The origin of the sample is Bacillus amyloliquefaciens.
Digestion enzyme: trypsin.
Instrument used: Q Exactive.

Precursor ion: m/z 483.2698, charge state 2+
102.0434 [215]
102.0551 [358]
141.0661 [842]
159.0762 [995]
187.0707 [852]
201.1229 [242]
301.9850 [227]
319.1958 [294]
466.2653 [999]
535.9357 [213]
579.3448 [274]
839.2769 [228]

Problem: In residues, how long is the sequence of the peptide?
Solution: The peptide is 9 residues long.

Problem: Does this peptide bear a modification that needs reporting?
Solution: Nope.

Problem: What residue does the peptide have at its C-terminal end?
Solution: Lysine, symbol K.

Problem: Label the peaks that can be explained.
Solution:
y3 +TAK 319.1958
y4 +F 466.2653
y5 +I 579.3448
b2 +GE 187.0707
y2-NH3 201.1229
a2 159.0762
imm E 102.0551

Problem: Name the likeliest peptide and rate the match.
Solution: GESLIFTAK - 0.99

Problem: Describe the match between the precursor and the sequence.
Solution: Calc. m/z 483.2687, error +2.2 ppm.